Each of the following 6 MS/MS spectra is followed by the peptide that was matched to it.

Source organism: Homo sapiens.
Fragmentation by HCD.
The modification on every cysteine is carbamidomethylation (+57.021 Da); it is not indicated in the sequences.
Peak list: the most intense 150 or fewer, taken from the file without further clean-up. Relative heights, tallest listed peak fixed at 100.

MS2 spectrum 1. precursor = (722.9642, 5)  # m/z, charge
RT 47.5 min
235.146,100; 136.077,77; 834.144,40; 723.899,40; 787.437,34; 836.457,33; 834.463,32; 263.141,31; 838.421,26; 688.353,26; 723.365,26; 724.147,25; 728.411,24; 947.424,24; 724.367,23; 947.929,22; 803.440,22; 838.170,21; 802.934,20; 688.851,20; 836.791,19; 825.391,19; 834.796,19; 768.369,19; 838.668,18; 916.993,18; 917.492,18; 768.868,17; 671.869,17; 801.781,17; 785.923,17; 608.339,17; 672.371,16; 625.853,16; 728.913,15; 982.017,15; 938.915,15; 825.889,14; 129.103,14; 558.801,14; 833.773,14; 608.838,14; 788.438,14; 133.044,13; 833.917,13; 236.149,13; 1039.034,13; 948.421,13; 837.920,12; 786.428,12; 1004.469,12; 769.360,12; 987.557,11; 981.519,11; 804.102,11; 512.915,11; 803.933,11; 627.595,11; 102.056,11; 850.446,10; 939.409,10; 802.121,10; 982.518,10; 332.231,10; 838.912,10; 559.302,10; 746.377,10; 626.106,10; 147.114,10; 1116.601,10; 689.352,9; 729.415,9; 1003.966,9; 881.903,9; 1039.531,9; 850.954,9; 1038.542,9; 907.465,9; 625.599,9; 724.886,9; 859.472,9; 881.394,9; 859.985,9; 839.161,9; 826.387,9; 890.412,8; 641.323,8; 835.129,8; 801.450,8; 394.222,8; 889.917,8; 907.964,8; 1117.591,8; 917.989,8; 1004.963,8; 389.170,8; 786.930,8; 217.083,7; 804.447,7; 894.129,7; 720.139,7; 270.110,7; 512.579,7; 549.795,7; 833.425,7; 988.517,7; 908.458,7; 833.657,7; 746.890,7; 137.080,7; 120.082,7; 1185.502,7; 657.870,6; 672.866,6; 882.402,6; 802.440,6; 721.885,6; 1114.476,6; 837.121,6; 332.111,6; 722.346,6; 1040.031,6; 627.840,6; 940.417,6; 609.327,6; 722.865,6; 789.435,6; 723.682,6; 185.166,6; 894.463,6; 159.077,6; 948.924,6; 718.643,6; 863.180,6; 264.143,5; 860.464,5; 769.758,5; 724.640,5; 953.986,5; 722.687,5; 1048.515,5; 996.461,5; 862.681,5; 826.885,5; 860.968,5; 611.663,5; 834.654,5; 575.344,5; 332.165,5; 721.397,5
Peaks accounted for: 235.146: a2+; 136.077: imm Y; 787.437: y7+; 263.141: b2+; 688.353: y12++; 947.424: y16++; 947.929: y16++ iso1; 803.440: b14++ iso1; 802.934: b14++; 688.851: y12++ iso1; 825.391: y14++; 768.369: y13++; 916.993: b16++; 917.492: b16++ iso1; 768.868: y13++ iso1; 608.339: y11++; 982.017: b17++ iso1; 938.915: y16-NH3++; 825.889: y14++ iso1; 129.103: y1-H2O+; 558.801: y10++; 608.838: y11++ iso1; 788.438: y7+ iso1; 133.044: imm C(cam); 236.149: a2+ iso1; 1004.469: y17++ iso1; 987.557: y9+; 981.519: b17++; 512.915: y13+++ iso1; 102.056: imm E; 939.409: y16-NH3++ iso1; 982.518: b17++ iso2; 332.231: y3+; 559.302: y10++ iso1; 147.114: y1+; 1116.601: y10+; 689.352: y12++ iso2; 1003.966: y17++; 881.903: y15-NH3++ iso1; 1038.542: b18++; 859.472: b15++; 881.394: y15-NH3++; 826.387: y14++ iso2; 890.412: y15++ iso1; 394.222: y7++; 889.917: y15++; 917.989: b16++ iso2; 1004.963: y17++ iso2; 217.083: internal-SE; 512.579: y13+++; 549.795: y10-H2O++; 137.080: imm Y iso1; 882.402: y15-NH3++ iso2; 332.111: internal-SED; 789.435: y7+ iso2; 264.143: b2+ iso1; 826.885: y14++ iso3; 611.663: b16+++; 332.165: b3-H2O+
Call: YVSEDLKDKKGDILLDENCCVESLPDKDGKK (prob. 99%)
Formula: C153H252N40O56S2
Explained intensity: 47%
Backbone bonds with an ion: 13 of 30

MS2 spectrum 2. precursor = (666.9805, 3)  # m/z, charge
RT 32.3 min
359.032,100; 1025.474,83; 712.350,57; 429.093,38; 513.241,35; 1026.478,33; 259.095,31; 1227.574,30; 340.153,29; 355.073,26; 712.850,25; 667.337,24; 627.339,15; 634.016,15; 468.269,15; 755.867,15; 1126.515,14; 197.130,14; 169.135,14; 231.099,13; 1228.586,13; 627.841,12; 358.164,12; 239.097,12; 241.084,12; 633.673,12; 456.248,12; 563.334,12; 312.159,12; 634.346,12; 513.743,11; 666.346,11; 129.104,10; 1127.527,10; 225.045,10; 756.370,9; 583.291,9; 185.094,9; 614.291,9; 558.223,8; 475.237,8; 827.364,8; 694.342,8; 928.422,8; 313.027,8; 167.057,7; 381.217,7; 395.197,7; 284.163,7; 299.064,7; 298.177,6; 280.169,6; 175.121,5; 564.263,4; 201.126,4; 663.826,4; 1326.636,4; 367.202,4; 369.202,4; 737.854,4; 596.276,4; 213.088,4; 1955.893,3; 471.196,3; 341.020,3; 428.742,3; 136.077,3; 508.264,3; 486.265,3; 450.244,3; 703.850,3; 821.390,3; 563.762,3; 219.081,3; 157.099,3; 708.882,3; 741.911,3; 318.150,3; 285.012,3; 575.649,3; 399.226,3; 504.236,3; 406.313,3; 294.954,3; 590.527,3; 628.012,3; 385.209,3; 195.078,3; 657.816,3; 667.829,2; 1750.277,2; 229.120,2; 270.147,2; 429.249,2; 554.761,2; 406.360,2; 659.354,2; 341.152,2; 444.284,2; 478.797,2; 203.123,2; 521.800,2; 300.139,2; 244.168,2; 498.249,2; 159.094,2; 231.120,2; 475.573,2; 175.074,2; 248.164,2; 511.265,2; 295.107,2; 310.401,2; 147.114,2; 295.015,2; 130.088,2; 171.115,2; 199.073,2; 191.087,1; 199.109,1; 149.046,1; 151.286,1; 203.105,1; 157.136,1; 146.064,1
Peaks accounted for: 1025.474: y9+; 712.350: y6+; 513.241: y9++; 1026.478: y9+ iso1; 259.095: b2+; 1227.574: y11+; 340.153: b3-H2O+; 468.269: y4+; 755.867: y14++; 1126.515: y10+; 197.130: internal-PV; 169.135: internal-PV-CO; 231.099: a2+; 1228.586: y11+ iso1; 358.164: b3+; 241.084: b2-H2O+; 513.743: y9++ iso1; 129.104: internal-VG-CO; 1127.527: y10+ iso1; 756.370: y14++ iso1; 583.291: y5+; 185.094: internal-SP; 614.291: y11++; 558.223: b5-H2O+; 827.364: y7+; 694.342: y6-H2O+; 928.422: y8+; 284.163: internal-SPV; 298.177: internal-PVT; 280.169: internal-PVT-H2O; 175.121: y1+; 201.126: internal-VT; 663.826: y12++; 1326.636: y12+; 369.202: y3+; 471.196: b4-H2O+; 703.850: y13-NH3++; 821.390: y15++; 563.762: y10++; 219.081: internal-MS; 157.099: internal-VG; 318.150: internal-VMS; 399.226: internal-PVTT; 504.236: y9-H2O++; 385.209: internal-SPVT; 229.120: internal-EV; 554.761: y10-H2O++; 203.123: internal-VM-CO; 300.139: internal-VMS-H2O; 231.120: internal-VM; 171.115: internal-TP-CO; 191.087: internal-MS-CO; 199.109: internal-TP; 203.105: internal-TT
Call: EEVMSPVTTPTDEDVGHR (prob. 99%)
Formula: C82H131N23O33S
Explained intensity: 54%
Backbone bonds with an ion: 14 of 17

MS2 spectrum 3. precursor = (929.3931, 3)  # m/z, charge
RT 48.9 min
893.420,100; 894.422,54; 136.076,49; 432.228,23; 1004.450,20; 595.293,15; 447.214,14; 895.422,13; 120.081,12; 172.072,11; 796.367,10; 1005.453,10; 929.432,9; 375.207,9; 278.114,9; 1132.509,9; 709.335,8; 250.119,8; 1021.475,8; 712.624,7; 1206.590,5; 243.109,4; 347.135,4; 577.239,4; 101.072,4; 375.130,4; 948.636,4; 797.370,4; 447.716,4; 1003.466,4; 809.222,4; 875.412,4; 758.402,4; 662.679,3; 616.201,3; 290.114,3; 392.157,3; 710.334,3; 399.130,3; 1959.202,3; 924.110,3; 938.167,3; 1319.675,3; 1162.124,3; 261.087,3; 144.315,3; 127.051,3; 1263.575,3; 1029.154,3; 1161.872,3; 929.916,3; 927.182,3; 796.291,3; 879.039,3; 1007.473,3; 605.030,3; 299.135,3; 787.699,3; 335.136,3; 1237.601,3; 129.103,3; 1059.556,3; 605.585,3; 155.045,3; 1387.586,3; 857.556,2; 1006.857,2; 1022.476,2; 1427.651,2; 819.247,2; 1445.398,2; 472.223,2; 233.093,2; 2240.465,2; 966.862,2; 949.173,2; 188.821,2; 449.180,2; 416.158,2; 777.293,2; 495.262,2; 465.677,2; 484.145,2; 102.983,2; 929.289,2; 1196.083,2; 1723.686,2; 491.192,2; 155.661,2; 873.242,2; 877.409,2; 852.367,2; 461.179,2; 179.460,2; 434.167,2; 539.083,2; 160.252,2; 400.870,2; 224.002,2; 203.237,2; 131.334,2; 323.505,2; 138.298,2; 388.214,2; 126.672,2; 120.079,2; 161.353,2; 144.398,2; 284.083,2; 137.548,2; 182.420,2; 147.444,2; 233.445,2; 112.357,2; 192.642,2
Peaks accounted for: 893.420: y8+; 894.422: y8+ iso1; 136.076: imm Y; 432.228: y4+; 1004.450: y9-NH3+; 595.293: y5+; 447.214: y8++; 895.422: y8+ iso2; 120.081: imm F; 172.072: b2+; 796.367: y7+; 1005.453: y9-NH3+ iso1; 375.207: y3+; 278.114: internal-NY; 1132.509: y10-NH3+; 709.335: y6+; 250.119: internal-NY-CO; 1021.475: y9+; 243.109: internal-NQ; 101.072: imm Q; 375.130: b4-NH3+; 797.370: y7+ iso1; 447.716: y8++ iso1; 1003.466: y9-H2O+; 875.412: y8-H2O+; 392.157: b4+; 710.334: y6+ iso1; 1263.575: y11+; 796.291: b8-NH3+; 299.135: internal-PSN; 335.136: b3+; 129.103: y1-H2O+; 155.045: b2-NH3+; 1022.476: y9+ iso1; 449.180: internal-GNYN; 461.179: b5-H2O+; 434.167: internal-NDFG
Call: GNYGSGNYNDFGNYNQQPSNYGPMK (prob. 90%)
Formula: C120H164N34O42S
Explained intensity: 68%
Backbone bonds with an ion: 11 of 24

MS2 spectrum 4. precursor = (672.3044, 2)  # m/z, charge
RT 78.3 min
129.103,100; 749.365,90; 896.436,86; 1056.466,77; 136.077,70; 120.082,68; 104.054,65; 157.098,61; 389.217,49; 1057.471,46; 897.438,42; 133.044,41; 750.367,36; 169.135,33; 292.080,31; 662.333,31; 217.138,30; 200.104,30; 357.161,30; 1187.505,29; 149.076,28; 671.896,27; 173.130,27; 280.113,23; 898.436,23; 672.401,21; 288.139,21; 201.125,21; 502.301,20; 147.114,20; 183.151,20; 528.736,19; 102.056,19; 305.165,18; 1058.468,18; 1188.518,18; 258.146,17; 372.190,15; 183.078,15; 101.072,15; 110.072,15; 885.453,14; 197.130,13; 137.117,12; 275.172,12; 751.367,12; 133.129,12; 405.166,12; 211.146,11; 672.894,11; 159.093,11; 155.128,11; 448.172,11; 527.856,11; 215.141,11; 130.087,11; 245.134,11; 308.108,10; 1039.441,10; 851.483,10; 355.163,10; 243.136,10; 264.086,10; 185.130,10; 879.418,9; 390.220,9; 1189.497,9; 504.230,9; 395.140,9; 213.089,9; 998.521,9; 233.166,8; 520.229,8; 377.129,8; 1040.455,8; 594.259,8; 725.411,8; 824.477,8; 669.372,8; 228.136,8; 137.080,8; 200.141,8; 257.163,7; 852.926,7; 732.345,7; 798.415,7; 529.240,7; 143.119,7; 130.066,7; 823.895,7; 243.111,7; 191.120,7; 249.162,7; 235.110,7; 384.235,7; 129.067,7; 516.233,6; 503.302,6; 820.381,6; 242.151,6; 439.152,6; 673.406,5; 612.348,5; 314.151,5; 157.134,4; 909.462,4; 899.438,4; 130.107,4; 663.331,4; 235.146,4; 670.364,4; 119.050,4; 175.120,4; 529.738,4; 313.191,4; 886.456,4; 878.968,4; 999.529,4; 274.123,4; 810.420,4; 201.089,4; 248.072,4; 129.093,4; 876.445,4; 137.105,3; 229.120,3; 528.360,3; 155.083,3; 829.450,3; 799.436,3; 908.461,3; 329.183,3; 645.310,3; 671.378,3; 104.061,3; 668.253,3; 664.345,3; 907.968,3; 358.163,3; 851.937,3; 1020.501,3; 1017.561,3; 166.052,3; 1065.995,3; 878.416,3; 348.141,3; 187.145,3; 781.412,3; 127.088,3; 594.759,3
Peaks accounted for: 129.103: a1+; 749.365: y6+; 896.436: y7+; 1056.466: y8+; 120.082: imm F; 104.054: imm M; 157.098: b1+; 389.217: y3+; 1057.471: y8+ iso1; 897.438: y7+ iso1; 133.044: imm C(cam); 750.367: y6+ iso1; 292.080: internal-MC; 662.333: y5+; 1187.505: y9+; 280.113: internal-CF-CO; 898.436: y7+ iso2; 288.139: b2+; 502.301: y4+; 147.114: y1+; 528.736: y8++; 1058.468: y8+ iso2; 1188.518: y9+ iso1; 258.146: y2-NH3+; 372.190: y3-NH3+; 101.072: imm Q; 275.172: y2+; 751.367: y6+ iso2; 448.172: b3+; 130.087: y1-NH3+; 308.108: internal-CF; 1039.441: y8-NH3+; 264.086: internal-MC-CO; 390.220: y3+ iso1; 395.140: internal-CFS; 520.229: y8-NH3++; 377.129: internal-CFS-H2O; 594.259: y9++; 228.136: internal-LN; 200.141: internal-LN-CO; 257.163: y2-H2O+; 732.345: y6-NH3+; 529.240: y8++ iso1; 243.111: internal-NQ; 235.110: internal-FS; 503.302: y4+ iso1; 439.152: internal-MCF; 899.438: y7+ iso3; 130.107: a1+ iso1; 663.331: y5+ iso1; 529.738: y8++ iso2; 274.123: internal-CL; 248.072: internal-SC; 645.310: y5-NH3+; 878.416: y7-H2O+; 594.759: y9++ iso1
Call: [+43.0058]-LMCFSCLNQK (prob. 99%)
Formula: C55H90N16O17S3
Explained intensity: 59%
Backbone bonds with an ion: 9 of 9

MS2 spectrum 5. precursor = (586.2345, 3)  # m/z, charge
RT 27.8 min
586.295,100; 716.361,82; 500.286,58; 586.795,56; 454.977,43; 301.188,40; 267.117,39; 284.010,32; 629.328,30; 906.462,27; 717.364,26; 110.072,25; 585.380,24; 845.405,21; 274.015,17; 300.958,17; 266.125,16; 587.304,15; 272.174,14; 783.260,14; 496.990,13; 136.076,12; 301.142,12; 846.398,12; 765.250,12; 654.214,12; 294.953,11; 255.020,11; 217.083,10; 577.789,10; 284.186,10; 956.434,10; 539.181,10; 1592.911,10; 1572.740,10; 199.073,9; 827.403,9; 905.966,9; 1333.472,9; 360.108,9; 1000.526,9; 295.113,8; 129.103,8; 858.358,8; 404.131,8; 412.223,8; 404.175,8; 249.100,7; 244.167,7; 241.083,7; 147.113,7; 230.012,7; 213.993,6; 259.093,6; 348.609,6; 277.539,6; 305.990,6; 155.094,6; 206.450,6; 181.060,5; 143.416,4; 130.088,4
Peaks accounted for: 716.361: y7+; 500.286: y5+; 301.188: y3+; 267.117: a2+; 629.328: y6+; 717.364: y7+ iso1; 845.405: y8+; 783.260: b6+; 136.076: imm Y; 765.250: b6-H2O+; 654.214: b5+; 217.083: internal-ES; 956.434: y9-H2O+; 539.181: b4+; 199.073: internal-ES-H2O; 360.108: internal-EDD; 295.113: b2+; 129.103: y1-H2O+; 412.223: y4-NH3+; 244.167: y2+; 241.083: internal-EE-H2O; 147.113: y1+; 259.093: internal-EE; 130.088: y1-NH3+
Call: MYEDDEEESEAQGPK (prob. 99%)
Formula: C71H105N17O33S
Explained intensity: 43%
Backbone bonds with an ion: 11 of 14

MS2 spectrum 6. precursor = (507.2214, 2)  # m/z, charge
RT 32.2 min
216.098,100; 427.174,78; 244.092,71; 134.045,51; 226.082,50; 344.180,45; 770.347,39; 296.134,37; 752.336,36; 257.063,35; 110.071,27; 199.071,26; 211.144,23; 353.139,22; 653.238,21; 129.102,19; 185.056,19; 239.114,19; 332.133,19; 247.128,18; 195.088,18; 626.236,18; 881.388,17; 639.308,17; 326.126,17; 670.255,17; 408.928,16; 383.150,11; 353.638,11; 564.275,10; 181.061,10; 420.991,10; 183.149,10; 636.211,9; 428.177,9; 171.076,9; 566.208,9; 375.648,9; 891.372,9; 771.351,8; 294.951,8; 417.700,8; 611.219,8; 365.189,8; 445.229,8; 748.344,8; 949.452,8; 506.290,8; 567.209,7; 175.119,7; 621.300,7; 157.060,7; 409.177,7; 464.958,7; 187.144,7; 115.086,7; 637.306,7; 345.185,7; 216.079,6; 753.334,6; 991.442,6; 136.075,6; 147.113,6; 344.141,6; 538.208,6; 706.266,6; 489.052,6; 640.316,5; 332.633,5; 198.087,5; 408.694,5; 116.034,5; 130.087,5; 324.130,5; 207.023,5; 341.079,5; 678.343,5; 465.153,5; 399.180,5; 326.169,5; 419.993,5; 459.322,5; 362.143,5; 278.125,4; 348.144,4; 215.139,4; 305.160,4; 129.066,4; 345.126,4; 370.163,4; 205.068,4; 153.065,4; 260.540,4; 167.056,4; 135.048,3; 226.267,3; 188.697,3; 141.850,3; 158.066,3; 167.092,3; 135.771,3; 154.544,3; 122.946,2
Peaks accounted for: 216.098: a2+; 427.174: internal-MGHT; 244.092: b2+; 134.045: y1+; 226.082: b2-H2O+; 344.180: y3+; 770.347: y7+; 296.134: internal-GHT; 752.336: y7-H2O+; 110.071: imm H; 211.144: internal-PL; 653.238: b6-NH3+; 239.114: internal-HT; 247.128: y2+; 195.088: internal-GH; 881.388: y8-H2O+; 639.308: y6+; 326.126: internal-MGH; 670.255: b6+; 564.275: y5-H2O+; 183.149: internal-PL-CO; 428.177: internal-MGHT iso1; 375.648: b7-NH3++; 771.351: y7+ iso1; 445.229: y4+; 621.300: y6-H2O+; 345.185: y3+ iso1; 753.334: y7-H2O+ iso1; 640.316: y6+ iso1; 116.034: y1-H2O+; 326.169: y3-H2O+; 278.125: internal-GHT-H2O; 135.048: y1+ iso1; 167.092: internal-GH-CO
Call: NEMGHTPLD (prob. 99%)
Formula: C41H64N12O16S
Explained intensity: 60%
Backbone bonds with an ion: 6 of 8